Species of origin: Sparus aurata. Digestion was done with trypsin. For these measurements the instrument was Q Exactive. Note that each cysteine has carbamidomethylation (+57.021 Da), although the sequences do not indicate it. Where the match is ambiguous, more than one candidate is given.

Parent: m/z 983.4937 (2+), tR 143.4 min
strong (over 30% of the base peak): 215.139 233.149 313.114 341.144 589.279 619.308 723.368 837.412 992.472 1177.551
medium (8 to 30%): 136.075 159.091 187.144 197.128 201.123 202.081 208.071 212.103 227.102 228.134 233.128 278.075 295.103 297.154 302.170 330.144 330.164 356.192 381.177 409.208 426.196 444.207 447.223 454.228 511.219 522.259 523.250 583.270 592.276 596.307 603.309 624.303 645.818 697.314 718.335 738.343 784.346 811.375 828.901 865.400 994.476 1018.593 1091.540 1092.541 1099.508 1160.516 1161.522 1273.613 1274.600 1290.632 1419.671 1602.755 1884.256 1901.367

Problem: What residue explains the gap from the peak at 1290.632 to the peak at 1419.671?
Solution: The two peaks differ by 129.039; this matches glutamate (E), residue mass 129.043.

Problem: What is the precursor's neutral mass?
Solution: In daltons, 1964.973, from (m/z − 1.00728) × 2.

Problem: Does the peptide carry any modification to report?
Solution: No modification to report.

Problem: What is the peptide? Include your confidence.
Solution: VPYSYLNPNEIENSITI - almost certain, 99%

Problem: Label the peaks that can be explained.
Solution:
y2: 233.149
b2: 197.128
b4: 447.223
b6: 723.368
b7: 837.412
b10: 1177.551
b11: 1290.632
b12: 1419.671
y2-H2O: 215.139
b5-H2O: 592.276
b10-NH3: 1160.516
b11-NH3: 1273.613
internal-SIT: 302.170
internal-PNE: 341.144
internal-IENS: 444.207
internal-PNEI: 454.228
internal-PYSY: 511.219
internal-PNEIE: 583.270
internal-PYSYL: 624.303
internal-PNEIEN: 697.314
internal-PYSYLN: 738.343
imm Y: 136.075
b10-NH3 iso1: 1161.522
Likely also present: NIQVDESNCMAWQGIIVPEFPPYDK [z=3] - b2 228.134, b3 356.192, y5 619.308, y8 992.472, y9 1091.540